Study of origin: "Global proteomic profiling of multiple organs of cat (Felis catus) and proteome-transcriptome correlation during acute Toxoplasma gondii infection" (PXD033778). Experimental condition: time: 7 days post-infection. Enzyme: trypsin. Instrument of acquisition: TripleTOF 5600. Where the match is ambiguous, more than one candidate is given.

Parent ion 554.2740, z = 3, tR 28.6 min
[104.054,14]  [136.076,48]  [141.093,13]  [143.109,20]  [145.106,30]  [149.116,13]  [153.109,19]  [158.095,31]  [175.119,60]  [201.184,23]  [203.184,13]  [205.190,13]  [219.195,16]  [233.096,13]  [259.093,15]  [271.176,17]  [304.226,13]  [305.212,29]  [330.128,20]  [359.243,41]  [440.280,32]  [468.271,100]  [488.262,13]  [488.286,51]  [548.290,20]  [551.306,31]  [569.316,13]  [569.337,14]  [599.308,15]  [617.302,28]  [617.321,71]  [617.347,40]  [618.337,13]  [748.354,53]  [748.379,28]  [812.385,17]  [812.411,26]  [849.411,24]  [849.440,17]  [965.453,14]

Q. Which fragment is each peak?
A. M immonium = 104.054; Y immonium = 136.076; y1-NH3 = 158.095; y1 = 175.119; internal-TM = 233.096; internal-EE = 259.093; y2-NH3 = 271.176; intact tag = 305.212; internal-EEA = 330.128; y3 = 359.243; a1 = 440.280; b1 = 468.271; y4 = 488.286; b2-H2O = 551.306; b2 = 569.316; y5-H2O = 599.308; y5 = 617.321; y6 = 748.354; b4 = 812.411; y7 = 849.411

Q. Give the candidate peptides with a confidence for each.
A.
* [iTRAQ8plex]-YTQDTMEEALR	0.99

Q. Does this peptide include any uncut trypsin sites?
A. The peptide contains none.